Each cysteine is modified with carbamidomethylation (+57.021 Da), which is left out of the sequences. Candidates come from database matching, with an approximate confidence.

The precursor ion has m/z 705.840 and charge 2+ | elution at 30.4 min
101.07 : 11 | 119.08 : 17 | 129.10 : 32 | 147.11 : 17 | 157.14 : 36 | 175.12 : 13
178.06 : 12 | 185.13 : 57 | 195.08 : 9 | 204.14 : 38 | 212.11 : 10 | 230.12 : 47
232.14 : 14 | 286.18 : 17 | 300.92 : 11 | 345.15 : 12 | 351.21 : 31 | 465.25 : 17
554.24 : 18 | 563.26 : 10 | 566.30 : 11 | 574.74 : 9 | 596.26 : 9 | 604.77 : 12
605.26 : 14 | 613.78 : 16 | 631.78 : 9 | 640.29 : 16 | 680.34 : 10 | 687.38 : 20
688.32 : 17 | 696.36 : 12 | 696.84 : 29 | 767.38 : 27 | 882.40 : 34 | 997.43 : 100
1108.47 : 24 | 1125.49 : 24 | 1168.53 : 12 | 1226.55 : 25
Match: LATQDDSNTNFGK - 99%
PTMs: none | Molecular formula: C58H91N17O24 | Theoretical neutral mass: 1409.6423 Da | Bond coverage: 11 of 12 | Organism: Carnobacterium divergens | Residues whose order the peaks leave open: L1-A2
Interpreted peaks: [(101.07, "imm Q"), (129.10, "y1-H2O"), (147.11, "y1"), (157.14, "a2"), (185.13, "b2"), (204.14, "y2"), (212.11, "int(TQ-H2O)"), (230.12, "int(TQ)"), (286.18, "b3"), (345.15, "int(TQD)"), (351.21, "y3"), (465.25, "y4"), (554.24, "y10-H2O^2"), (563.26, "y10^2"), (566.30, "y5"), (604.77, "y11-H2O^2"), (605.26, "y11-NH3^2"), (613.78, "y11^2"), (640.29, "y12-H2O^2"), (680.34, "y6"), (767.38, "y7"), (882.40, "y8"), (997.43, "y9"), (1108.47, "y10-NH3"), (1125.49, "y10"), (1226.55, "y11")]

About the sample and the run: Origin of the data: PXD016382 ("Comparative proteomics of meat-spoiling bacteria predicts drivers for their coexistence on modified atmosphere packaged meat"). Protease used: trypsin. Spectra were acquired by HCD fragmentation; the instrument was Q Exactive HF-X.